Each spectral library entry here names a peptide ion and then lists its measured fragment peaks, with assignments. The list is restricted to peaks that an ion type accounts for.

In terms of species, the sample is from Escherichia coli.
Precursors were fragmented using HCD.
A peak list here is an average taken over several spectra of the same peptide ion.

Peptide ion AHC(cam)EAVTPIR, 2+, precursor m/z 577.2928
175.119   192 (y1+)
181.109   287 (a2+)
209.104   886 (b2+)
351.124   83 (b3-H2O+)
368.228   100 (y3-NH3+)
369.134   178 (b3+)
385.257   95 (y3+)
486.305   88 (y4+)
541.775   164 (y9++)
585.372   93 (y5+)
656.415   220 (y6+)
945.483   999 (y8+)
Estimated confidence: confident, 99%

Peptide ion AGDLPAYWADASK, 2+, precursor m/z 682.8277
129.066   97 (b2+)
129.102   277 (y1-H2O+)
136.076   533 (imm. Y)
141.102   96 (internal-PA-CO)
147.113   114 (y1+)
169.097   118 (internal-PA)
244.093   999 (b3+)
420.210   82 (y4+)
491.246   117 (y5+)
504.742   273 (y9++)
677.326   178 (y6+)
704.301   102 (internal-PAYWAD)
840.388   186 (y7+)
911.426   147 (y8+)
1008.478   885 (y9+)
Estimated confidence: confident, 99%

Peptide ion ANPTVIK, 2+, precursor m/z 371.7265
129.103   964 (y1-H2O+)
130.087   299 (y1-NH3+)
147.113   587 (y1+)
158.093   286 (a2+)
169.061   795 (b2-NH3+)
186.088   528 (b2+)
255.146   260 (a3+)
260.198   374 (y2+)
279.187   488 (y5++)
280.166   527 (internal-PTV-H2O)
298.177   694 (internal-PTV)
359.266   216 (y3+)
411.261   155 (internal-PTVI)
460.314   264 (y4+)
557.367   999 (y5+)
Estimated confidence: confident, 99%